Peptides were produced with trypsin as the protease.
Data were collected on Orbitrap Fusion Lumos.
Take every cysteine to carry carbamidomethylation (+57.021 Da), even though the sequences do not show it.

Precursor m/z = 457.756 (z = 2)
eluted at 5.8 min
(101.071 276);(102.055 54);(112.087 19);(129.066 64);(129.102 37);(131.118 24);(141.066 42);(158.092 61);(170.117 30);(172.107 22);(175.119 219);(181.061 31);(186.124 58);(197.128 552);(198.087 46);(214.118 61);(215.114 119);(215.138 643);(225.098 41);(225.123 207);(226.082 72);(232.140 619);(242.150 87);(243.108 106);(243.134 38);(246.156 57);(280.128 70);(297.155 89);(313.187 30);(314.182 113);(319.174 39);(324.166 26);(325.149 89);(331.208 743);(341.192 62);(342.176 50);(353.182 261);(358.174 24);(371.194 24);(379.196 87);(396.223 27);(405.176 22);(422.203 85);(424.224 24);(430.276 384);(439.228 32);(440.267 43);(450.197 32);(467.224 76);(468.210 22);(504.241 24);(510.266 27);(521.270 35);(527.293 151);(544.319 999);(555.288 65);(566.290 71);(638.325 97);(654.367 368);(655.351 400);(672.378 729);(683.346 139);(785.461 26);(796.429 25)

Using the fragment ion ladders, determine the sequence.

The precursor, m/z 457.756 with charge state 2+, has neutral mass 913.497 Da.

Stepping through the y ions from the C-terminus, beginning from water plus a proton (19.018):
y1 175.119: +156.101 = R
y2 232.140: +57.021 = G
y3 331.208: +99.068 = V
y4 430.276: +99.068 = V
y5 544.319: +114.043 = N
y6 672.378: +128.059 = Q
y7 785.461: +113.083 = L/I
How far from the last y ion to MH+? 129.04 = E

b series | from N-terminus | start H+ (1.007):
b2 243.134: +242.127 = a gap consistent with E + L/I, or K + N
b3 371.194: +128.060 = Q

Match: ELQNVVGR, calculated mass 913.498 Da. These steps cannot tell L from I.

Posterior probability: 0.99
Labelled peaks: 101.071 = immonium Q; 102.055 = a1+; 112.087 = immonium R-NH3; 158.092 = y1-NH3+; 175.119 = y1+; 186.124 = int(NV-CO); 214.118 = int(NV); 215.114 = y2-NH3+; 215.138 = a2+; 225.123 = b2-H2O+; 232.140 = y2+; 242.150 = int(LQ); 243.108 = int(QN); 243.134 = b2+; 313.187 = int(NVV); 314.182 = y3-NH3+; 331.208 = y3+; 342.176 = int(QNV); 353.182 = b3-H2O+; 371.194 = b3+; 430.276 = y4+; 467.224 = b4-H2O+; 468.210 = b4-NH3+; 527.293 = y5-NH3+; 544.319 = y5+; 566.290 = b5-H2O+; 655.351 = y6-NH3+; 672.378 = y6+; 785.461 = y7+